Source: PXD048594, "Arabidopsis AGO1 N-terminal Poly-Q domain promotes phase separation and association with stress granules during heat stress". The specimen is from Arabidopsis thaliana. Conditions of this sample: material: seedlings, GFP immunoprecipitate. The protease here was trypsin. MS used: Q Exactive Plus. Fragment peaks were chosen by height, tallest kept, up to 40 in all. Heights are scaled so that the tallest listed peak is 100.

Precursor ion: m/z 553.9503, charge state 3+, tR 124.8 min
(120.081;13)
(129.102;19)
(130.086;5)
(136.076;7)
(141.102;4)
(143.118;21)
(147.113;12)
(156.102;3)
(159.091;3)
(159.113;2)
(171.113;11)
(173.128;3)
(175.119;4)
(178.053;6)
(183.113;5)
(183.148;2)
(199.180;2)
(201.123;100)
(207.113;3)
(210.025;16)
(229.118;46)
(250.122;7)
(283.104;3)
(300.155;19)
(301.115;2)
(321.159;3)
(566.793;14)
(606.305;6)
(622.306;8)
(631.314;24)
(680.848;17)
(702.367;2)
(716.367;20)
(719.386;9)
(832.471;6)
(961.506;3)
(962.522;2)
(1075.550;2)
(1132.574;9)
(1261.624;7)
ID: DLAVEGNEIIREACK (secure)
PTMs: none
Chemical formula: C69H118N20O25S
Intensity explained: 83%
Bond coverage: 12 of 14
Source protein: Ribulose bisphosphate carboxylase large chain (rbcL, O03042)
Explained peaks: 147.113 = y1, 250.122 = y2, 321.159 = y3, 606.305 = y5, 719.386 = y6, 832.471 = y7, 961.506 = y8, 1075.550 = y9, 1132.574 = y10, 566.793 = y10^2, 1261.624 = y11, 631.314 = y11^2, 680.848 = y12^2, 716.367 = y13^2, 229.118 = b2, 300.155 = b3, 129.102 = y1-H2O, 130.086 = y1-NH3, 702.367 = y6-NH3, 622.306 = y11-H2O^2, 201.123 = a2, 143.118 = int AV-CO, 171.113 = int AV, 283.104 = int EGN-H2O, 301.115 = int EGN